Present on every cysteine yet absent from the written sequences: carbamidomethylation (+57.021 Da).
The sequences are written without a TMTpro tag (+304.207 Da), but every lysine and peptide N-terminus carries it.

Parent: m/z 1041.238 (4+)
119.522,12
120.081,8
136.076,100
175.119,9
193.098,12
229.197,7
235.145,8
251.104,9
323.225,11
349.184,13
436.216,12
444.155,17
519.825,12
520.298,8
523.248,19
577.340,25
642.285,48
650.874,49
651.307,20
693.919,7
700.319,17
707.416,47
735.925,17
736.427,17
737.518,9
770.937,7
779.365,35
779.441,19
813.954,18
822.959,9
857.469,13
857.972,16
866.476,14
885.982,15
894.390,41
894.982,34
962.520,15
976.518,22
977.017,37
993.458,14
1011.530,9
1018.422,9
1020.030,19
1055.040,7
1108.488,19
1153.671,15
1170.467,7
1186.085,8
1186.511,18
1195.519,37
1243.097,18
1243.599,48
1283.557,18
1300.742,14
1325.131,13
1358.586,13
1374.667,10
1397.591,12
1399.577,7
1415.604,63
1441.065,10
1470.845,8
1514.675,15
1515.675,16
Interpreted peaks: 175.12 is y1 | 349.18 is y3 | 436.22 is y4 | 523.25 is y5 | 651.31 is y6 | 779.37 is y7 | 894.39 is y8 | 993.46 is y9 | 1108.49 is y10 | 1195.52 is y11 | 1358.59 is y12 | 1415.60 is y13 | 1514.68 is y14 | 737.52 is b1 | 519.83 is b4++ | 1153.67 is b5 | 577.34 is b5++ | 1300.74 is b6 | 650.87 is b6++ | 707.42 is b7++ | 1470.85 is b8 | 735.93 is b8++ | 779.44 is b9++ | 822.96 is b10++ | 866.48 is b11++ | 894.98 is b12++ | 976.52 is b13++ | 1020.03 is b14++ | 1243.10 is b18++ | 1397.59 is y13-H2O | 770.94 is b9-NH3++ | 813.95 is b10-H2O++ | 857.47 is b11-H2O++ | 885.98 is b12-H2O++ | 1055.04 is b15-NH3++ | 251.10 is YS internal | 120.08 is imm. F | 136.08 is imm. Y | 736.43 is b8++ isotope | 857.97 is b11-H2O++ isotope | 977.02 is b13++ isotope | 1243.60 is b18++ isotope | 1515.68 is y14 isotope
Candidate: KATEDFLGSSSGYSSEDDYVGYSDVDQQSSSSR (prob. 0.99)
Elemental formula: C163[13C]14H267N41[15N]4O70 | Explained intensity: 78% | Bonds covered: 26 of 32 | Protein: SUN domain-containing protein 2 (SUN2, Q9UH99) | Neutral mass: 4160.923 Da

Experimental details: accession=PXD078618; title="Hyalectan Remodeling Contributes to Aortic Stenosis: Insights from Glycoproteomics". The sample derives from Homo sapiens. Sample details: material: aortic valve leaflet; extract: guanidine HCl extract, glycopeptide enriched (HILIC-Z); multiplexed groups: control valve, noncalcified and calcified regions of diseased valve, pooled reference. Digestion was done with trypsin. Spectra were recorded on Orbitrap Ascend using HCD fragmentation.